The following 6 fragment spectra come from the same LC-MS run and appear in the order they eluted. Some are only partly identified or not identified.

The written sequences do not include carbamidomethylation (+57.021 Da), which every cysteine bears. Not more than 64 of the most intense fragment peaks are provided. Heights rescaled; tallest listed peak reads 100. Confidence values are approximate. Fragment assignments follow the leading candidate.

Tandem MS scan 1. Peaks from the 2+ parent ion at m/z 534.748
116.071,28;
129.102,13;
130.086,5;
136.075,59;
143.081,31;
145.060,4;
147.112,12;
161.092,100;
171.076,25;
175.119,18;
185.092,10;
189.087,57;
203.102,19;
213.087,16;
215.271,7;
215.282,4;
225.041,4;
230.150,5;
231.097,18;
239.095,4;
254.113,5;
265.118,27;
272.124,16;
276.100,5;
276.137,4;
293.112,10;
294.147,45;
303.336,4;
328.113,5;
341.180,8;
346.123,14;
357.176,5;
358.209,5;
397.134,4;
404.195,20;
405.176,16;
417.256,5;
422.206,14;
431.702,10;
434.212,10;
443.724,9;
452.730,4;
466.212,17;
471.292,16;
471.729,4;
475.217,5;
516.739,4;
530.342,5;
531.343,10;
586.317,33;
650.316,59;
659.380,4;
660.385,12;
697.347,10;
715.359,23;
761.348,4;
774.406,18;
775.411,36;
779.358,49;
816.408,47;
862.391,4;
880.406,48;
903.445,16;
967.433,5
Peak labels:
m/z 147.112: y1 +K
m/z 294.147: y2 +M[Oxidation]
m/z 422.206: y3 +Q
m/z 650.316: y5 +DL
m/z 779.358: y6 +E
m/z 880.406: y7 +T
m/z 967.433: y8 +S
m/z 189.087: b2 +TS
m/z 129.102: y1-H2O
m/z 130.086: y1-NH3
m/z 230.150: y2-CH4SO
m/z 276.137: y2-H2O
m/z 358.209: y3-CH4SO
m/z 404.195: y3-H2O
m/z 405.176: y3-NH3
m/z 471.292: y4-CH4SO
m/z 586.317: y5-CH4SO
m/z 715.359: y6-CH4SO
m/z 761.348: y6-H2O
m/z 816.408: y7-CH4SO
m/z 862.391: y7-H2O
m/z 431.702: y7-H2O^2+
m/z 903.445: y8-CH4SO
m/z 475.217: y8-H2O^2+
m/z 171.076: b2-H2O
m/z 272.124: b3-H2O
m/z 161.092: a2
m/z 203.102: int TE-CO
m/z 213.087: int TE-H2O
m/z 231.097: int TE
m/z 276.100: int QM[Oxidation]
m/z 328.113: int TED-H2O
m/z 346.123: int TED
m/z 357.176: int DLQ
What it could be:
1. TSTEDLQM[Oxidation]K | 99%
Chemical formula: C42H73N11O19S
Monoisotopic mass: 1067.4805 Da
Intensity explained: 66%
Specificity: one end was not made by the enzyme

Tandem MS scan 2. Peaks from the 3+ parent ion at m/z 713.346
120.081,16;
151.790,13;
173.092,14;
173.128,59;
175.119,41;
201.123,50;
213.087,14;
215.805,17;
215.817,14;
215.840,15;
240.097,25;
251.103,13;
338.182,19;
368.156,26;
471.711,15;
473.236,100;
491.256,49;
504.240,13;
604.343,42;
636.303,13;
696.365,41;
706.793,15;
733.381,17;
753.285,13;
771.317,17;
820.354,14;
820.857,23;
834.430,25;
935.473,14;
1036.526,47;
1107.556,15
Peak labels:
m/z 175.119: y1 +R
m/z 491.256: y5
m/z 604.343: y6 +I
m/z 733.381: y7 +E
m/z 834.430: y8 +T
m/z 935.473: y9 +T
m/z 1036.526: y10 +T
m/z 1107.556: y11 +A
m/z 240.097: b2-H2O
m/z 368.156: b3-H2O
What it could be:
1. Q[Deamidated]QQATATETAATTTEIGATSR | 45%
2. QQ[Deamidated]QATATETAATTTEIGATSR | 20%
3. QQQ[Deamidated]ATATETAATTTEIGATSR | 20%

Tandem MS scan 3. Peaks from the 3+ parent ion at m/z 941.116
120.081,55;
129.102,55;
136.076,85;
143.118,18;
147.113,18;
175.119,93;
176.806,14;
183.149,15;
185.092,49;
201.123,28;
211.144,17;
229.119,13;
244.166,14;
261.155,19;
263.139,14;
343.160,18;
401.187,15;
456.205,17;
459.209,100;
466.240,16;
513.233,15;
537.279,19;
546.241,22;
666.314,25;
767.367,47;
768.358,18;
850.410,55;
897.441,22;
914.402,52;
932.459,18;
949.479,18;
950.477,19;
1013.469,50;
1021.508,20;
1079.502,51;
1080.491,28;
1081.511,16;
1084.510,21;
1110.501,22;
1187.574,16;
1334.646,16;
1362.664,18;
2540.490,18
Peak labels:
m/z 175.119: y1 +R
m/z 466.240: y3 +YQ
m/z 537.279: y4 +A
m/z 666.314: y5 +E
m/z 767.367: y6 +T
m/z 914.402: y7 +M[Oxidation]
m/z 1013.469: y8 +V
m/z 1084.510: y9 +A
m/z 263.139: b2 +YV
m/z 1110.501: b9
m/z 850.410: y7-CH4SO
m/z 1362.664: y13-CH4SO
m/z 343.160: int VEN
m/z 456.205: int QETP
m/z 513.233: int PSVGDG
m/z 120.081: imm. F
m/z 136.076: imm. Y
What it could be:
1. YVVENFQETPSVGDGLAVM[Oxidation]TEAYQR at M+2 | 90%
Chemical formula: C123H187N31O43S
Monoisotopic mass: 2818.3120 Da
Intensity explained: 49%

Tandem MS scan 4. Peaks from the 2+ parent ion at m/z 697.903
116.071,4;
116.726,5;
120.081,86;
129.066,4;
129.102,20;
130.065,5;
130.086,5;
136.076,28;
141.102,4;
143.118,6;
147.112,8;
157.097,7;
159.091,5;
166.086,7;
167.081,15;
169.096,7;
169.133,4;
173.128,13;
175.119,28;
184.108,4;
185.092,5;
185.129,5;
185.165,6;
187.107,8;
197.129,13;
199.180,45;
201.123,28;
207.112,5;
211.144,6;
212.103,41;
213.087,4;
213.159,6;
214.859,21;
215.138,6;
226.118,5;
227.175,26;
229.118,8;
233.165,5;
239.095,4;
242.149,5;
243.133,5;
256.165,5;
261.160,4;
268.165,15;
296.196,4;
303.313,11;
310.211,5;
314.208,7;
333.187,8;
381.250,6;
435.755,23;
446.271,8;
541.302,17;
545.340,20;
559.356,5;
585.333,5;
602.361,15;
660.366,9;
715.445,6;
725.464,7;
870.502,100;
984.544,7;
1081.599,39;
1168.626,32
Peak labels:
m/z 175.119: y1 +R
m/z 333.187: y3 +SA
m/z 446.271: y4 +I
m/z 545.340: y5 +V
m/z 660.366: y6 +D
m/z 870.502: y8 +PL
m/z 435.755: y8^2+
m/z 984.544: y9 +N
m/z 1081.599: y10 +P
m/z 541.302: y10^2+
m/z 1168.626: y11 +S
m/z 227.175: b2 +II
m/z 314.208: b3 +S
m/z 296.196: b3-H2O
m/z 199.180: a2
m/z 157.097: int SP-CO
m/z 167.081: int SP-H2O
m/z 173.128: int IS-CO
m/z 184.108: int PN-CO
m/z 185.092: int SP
m/z 185.165: int VI-CO
m/z 201.123: int IS
m/z 211.144: int PL
m/z 212.103: int PN
m/z 213.159: int VI
m/z 229.118: int LD
What it could be:
1. IISPNPLDVISAR | 99%
Chemical formula: C62H107N17O19
Monoisotopic mass: 1393.7929 Da
Intensity explained: 58%
Specificity: one end was not made by the enzyme

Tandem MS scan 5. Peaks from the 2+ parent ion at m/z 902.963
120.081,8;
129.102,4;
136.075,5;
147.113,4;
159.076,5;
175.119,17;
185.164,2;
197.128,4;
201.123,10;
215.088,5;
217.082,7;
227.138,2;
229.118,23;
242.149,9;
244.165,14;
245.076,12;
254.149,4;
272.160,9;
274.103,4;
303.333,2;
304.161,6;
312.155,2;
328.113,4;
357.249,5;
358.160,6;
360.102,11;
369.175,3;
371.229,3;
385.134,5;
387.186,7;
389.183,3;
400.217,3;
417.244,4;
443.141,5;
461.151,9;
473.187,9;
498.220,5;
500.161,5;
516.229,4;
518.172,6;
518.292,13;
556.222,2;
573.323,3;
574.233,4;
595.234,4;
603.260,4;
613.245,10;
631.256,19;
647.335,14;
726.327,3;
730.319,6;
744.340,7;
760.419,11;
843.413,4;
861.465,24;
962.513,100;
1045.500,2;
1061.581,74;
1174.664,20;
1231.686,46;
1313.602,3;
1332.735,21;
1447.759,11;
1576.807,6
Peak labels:
m/z 175.119: y1 +R
m/z 304.161: y2 +E
m/z 417.244: y3 +L
m/z 518.292: y4 +T
m/z 647.335: y5 +E
m/z 760.419: y6 +L
m/z 861.465: y7 +T
m/z 962.513: y8 +T
m/z 1061.581: y9 +V
m/z 1174.664: y10 +L
m/z 1231.686: y11 +G
m/z 1332.735: y12 +T
m/z 1447.759: y13 +D
m/z 1576.807: y14 +Q[Deamidated]
m/z 229.118: b2 +ID
m/z 358.160: b3 +Q[Deamidated]
m/z 473.187: b4 +D
m/z 574.233: b5 +T
m/z 631.256: b6 +G
m/z 744.340: b7 +L
m/z 843.413: b8 +V
m/z 1045.500: b10 +TT
m/z 400.217: y3-NH3
m/z 556.222: b5-H2O
m/z 613.245: b6-H2O
m/z 726.327: b7-H2O
m/z 201.123: a2
m/z 603.260: a6
m/z 159.076: int TG
m/z 217.082: int DT
m/z 245.076: int DQ[Deamidated]
m/z 254.149: int TGL-H2O
m/z 272.160: int TGL
m/z 274.103: int DTG
m/z 360.102: int DQ[Deamidated]D
m/z 371.229: int TGLV
m/z 387.186: int DTGL
m/z 461.151: int DQ[Deamidated]DT
What it could be:
1. IDQ[Deamidated]DTGLVTTLETLER | 99%
Chemical formula: C76H129N19O31
Monoisotopic mass: 1803.9102 Da
Intensity explained: 82%

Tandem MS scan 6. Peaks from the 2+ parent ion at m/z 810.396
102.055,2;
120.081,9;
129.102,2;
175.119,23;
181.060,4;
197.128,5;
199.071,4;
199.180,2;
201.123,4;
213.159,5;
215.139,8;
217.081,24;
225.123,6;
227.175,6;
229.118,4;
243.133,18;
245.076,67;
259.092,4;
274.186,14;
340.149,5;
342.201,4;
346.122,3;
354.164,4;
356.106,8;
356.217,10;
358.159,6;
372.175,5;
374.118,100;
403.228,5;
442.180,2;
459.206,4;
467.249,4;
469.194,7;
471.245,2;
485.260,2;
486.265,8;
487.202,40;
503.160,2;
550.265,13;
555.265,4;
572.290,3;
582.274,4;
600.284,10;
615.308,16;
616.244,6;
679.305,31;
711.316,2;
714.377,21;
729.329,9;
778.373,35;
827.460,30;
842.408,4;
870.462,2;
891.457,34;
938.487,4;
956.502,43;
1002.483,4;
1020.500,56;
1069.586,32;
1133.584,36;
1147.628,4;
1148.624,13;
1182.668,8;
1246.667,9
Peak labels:
m/z 175.119: y1 +R
m/z 274.186: y2 +V
m/z 403.228: y3 +E
m/z 550.265: y4 +M[Oxidation]
m/z 679.305: y5 +E
m/z 778.373: y6 +V
m/z 891.457: y7 +L
m/z 1020.500: y8 +E
m/z 1133.584: y9 +L
m/z 1246.667: y10 +L
m/z 245.076: b2 +DE
m/z 374.118: b3 +E
m/z 487.202: b4 +L
m/z 600.284: b5 +L
m/z 729.329: b6 +E
m/z 842.408: b7 +L
m/z 486.265: y4-CH4SO
m/z 615.308: y5-CH4SO
m/z 714.377: y6-CH4SO
m/z 827.460: y7-CH4SO
m/z 956.502: y8-CH4SO
m/z 1002.483: y8-H2O
m/z 1069.586: y9-CH4SO
m/z 1182.668: y10-CH4SO
m/z 356.106: b3-H2O
m/z 469.194: b4-H2O
m/z 582.274: b5-H2O
m/z 711.316: b6-H2O
m/z 217.081: a2
m/z 346.122: a3
m/z 459.206: a4
m/z 572.290: a5
m/z 199.180: int LL-CO
m/z 201.123: int VE-CO
m/z 213.159: int LV
m/z 215.139: int EL-CO
m/z 225.123: int EL-H2O
m/z 227.175: int LL
m/z 229.118: int VE
m/z 243.133: int EL
m/z 259.092: int EE
m/z 342.201: int ELV
m/z 354.164: int EEL-H2O
m/z 356.217: int ELL
m/z 372.175: int EEL
m/z 471.245: int ELVE
m/z 485.260: int EELL
m/z 102.055: imm. E
What it could be:
1. DEELLELVEM[Oxidation]EVR | 99%
Chemical formula: C68H114N16O27S
Monoisotopic mass: 1618.7760 Da
Intensity explained: 91%
Specificity: one end was not made by the enzyme

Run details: The peptides come from proteins digested with trypsin. The mass spectrometer used for acquisition was Q Exactive HF.